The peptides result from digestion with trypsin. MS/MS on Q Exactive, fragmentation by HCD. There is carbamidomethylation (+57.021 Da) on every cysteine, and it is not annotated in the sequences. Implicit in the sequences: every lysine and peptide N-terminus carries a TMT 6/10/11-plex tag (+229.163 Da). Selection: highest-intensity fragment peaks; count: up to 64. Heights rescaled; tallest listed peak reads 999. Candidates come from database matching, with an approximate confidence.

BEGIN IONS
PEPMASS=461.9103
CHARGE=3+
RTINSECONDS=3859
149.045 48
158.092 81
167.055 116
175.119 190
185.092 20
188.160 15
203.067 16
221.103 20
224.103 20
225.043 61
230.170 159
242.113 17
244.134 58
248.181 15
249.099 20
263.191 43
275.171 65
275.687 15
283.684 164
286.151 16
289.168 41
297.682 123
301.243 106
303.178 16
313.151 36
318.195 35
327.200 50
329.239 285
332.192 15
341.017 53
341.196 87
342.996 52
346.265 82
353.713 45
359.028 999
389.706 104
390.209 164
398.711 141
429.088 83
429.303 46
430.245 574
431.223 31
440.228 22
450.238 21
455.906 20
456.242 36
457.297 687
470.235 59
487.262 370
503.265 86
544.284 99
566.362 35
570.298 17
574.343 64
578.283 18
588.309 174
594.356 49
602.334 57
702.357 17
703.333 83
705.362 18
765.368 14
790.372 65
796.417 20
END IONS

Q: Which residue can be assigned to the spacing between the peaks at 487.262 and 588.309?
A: Delta = 101.047; match: threonine (T) (residue mass 101.048).

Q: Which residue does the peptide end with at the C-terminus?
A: That is arginine (R).

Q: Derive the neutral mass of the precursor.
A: 1382.709 Da, where the mass equals 3 times (m/z − 1.00728).

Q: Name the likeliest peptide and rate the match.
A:
  VQHSDTPSGAR (secure, 99%)

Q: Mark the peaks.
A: y1 = 175.119, y3 = 303.178, y4 = 390.209, y5 = 487.262, y5^2+ = 244.134, y6 = 588.309, y7 = 703.333, y8 = 790.372, b1 = 329.239, b2 = 457.297, b3 = 594.356, b3^2+ = 297.682, b4^2+ = 341.196, b5 = 796.417, b5^2+ = 398.711, y1-17 = 158.092, y3-17 = 286.151, y5-17 = 470.235, y6-18 = 570.298, b3-17^2+ = 289.168, b4-18^2+ = 332.192, b5-18^2+ = 389.706, b6-18^2+ = 440.228, a1 = 301.243, a2 = 429.303, a3 = 566.362, parent-18^3+ = 455.906, internal PS = 185.092, internal SD = 203.067, internal PSG-18 = 224.103, internal PSG = 242.113, internal PSGA = 313.151, whole tag = 230.170